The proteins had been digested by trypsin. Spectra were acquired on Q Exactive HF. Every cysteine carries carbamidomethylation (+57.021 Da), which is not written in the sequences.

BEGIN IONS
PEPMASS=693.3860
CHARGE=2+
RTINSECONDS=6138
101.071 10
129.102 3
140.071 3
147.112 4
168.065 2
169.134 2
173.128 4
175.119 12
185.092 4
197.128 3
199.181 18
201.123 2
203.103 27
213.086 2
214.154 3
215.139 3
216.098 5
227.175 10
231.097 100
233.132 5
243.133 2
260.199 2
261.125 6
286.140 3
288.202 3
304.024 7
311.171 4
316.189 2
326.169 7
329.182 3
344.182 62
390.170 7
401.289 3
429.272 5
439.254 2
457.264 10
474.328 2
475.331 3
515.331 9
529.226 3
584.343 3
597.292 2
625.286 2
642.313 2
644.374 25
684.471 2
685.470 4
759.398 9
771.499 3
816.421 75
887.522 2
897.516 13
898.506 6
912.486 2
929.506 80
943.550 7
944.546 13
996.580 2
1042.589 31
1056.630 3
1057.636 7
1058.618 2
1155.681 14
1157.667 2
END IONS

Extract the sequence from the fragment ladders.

The precursor appears at m/z 693.3860 with charge 2+; its neutral mass is 1384.757 Da.

We read the y series from the C-terminus, starting from water plus a proton (19.018):
y1 175.119: +156.101 = R
y2 288.202: +113.083 = L/I
y3 401.289: +113.087 = L/I
y4 515.331: +114.042 = N
y5 644.374: +129.043 = E
y6 759.398: +115.024 = D
y7 816.421: +57.023 = G
y8 929.506: +113.085 = L/I
y9 1042.589: +113.083 = L/I
y10 1155.681: +113.092 = L/I
From the final y ion to the full peptide (MH+): 230.08 = a mass that would fit E + T

Starting from a proton (1.007), the b series reads from the N-terminus:
b2 231.097: +230.090 = a mass that would fit E + T, or M + V
b3 344.182: +113.085 = L/I
b4 457.264: +113.082 = L/I

These singly charged ions give only part of the sequence: [230.090 Da]LLLGDENLLR. I and L are not distinguished.

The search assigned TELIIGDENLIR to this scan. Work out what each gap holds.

Gap 230.090 -> TE (230.090)
Its calculated mass is 1384.756 Da, and the precursor gives 1384.757.

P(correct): 0.99
Peak labels:
175.119  y1
199.181  int LI-CO
203.103  a2
213.086  b2-H2O
215.139  int EL-CO
227.175  int LI
231.097  b2
243.133  int EL
286.140  int IGD
288.202  y2
316.189  a3
326.169  b3-H2O
344.182  b3
401.289  y3
429.272  a4
439.254  b4-H2O
457.264  b4
515.331  y4
644.374  y5
759.398  y6
816.421  y7
912.486  y8-NH3
929.506  y8
1042.589  y9
1155.681  y10
Looks chimeric with: LSQLGDSPITLIK [z=2] - y1 147.112, b2 201.123, y2 260.199, b3 329.182, y4 474.328, y7 771.499, y9 943.550, y10 1056.630